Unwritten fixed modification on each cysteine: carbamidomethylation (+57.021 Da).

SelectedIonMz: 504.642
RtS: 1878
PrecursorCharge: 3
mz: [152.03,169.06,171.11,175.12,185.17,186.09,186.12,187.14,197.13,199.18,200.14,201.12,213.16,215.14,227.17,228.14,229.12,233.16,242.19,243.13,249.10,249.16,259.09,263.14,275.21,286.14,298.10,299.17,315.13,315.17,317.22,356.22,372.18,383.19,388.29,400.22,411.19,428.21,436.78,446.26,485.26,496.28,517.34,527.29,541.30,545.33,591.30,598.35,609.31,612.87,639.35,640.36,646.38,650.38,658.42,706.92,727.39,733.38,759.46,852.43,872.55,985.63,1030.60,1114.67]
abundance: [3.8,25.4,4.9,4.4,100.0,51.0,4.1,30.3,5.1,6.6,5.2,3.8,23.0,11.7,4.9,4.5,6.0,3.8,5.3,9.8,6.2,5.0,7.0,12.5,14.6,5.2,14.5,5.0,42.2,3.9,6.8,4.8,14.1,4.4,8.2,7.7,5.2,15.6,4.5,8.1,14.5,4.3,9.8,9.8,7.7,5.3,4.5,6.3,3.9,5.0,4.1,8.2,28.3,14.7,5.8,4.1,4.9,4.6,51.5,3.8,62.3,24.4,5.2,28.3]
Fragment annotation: 275.21 = y2 +KK | 388.29 = y3 +I | 517.34 = y4 +E | 646.38 = y5 +E | 759.46 = y6 +I | 872.55 = y7 +I | 436.78 = y7^2+ | 985.63 = y8 +I | 1114.67 = y9 +E | 650.38 = y11^2+ +GQ | 706.92 = y12^2+ +I | 213.16 = b2 +VI | 527.29 = b5 +GQE | 640.36 = b6 +I | 612.87 = y10-H2O^2+ | 185.17 = a2 | 242.19 = a3 | 171.11 = int IG | 186.09 = int GQ | 199.18 = int II-CO | 227.17 = int II | 243.13 = int EI | 259.09 = int EE | 299.17 = int IGQ | 315.13 = int GQE | 356.22 = int EII | 372.18 = int IEE | 485.26 = int IIEE
Top hit: VIGQEIIIEEIKK
Posterior probability: 99%
Not ruled out: none found
Modified residues: none | Molecular formula: C69H122N16O21 | Calculated monoisotopic mass: 1510.8970 Da | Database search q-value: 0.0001 | Order not fixed by the main ion series: G3-Q4
Probable co-eluting peptide: TLQHELEIVEGIK [z=3] - 215.14 = b2 | 317.22 = y3 | 446.26 = y4 | 545.33 = y5 | 658.42 = y6

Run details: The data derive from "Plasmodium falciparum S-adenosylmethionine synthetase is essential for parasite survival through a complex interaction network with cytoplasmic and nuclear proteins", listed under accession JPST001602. Biotin labelling (50 µM); streptavidin bead enrichment; SP3 tryptic digestion; nanoLC on HSS-T3 C18 with a 40-min gradient; Orbitrap Exploris 480 positive-mode DDA Top10; label-free quantification in MaxQuant; three technical replicates. The sample: organism: Plasmodium falciparum; strain: NF54; extract: streptavidin pull-down of biotinylated proteins; method: nanoLC-MS/MS Orbitrap Exploris 480 DDA positive mode. Protein cleavage by trypsin. Fragmentation was carried out by HCD.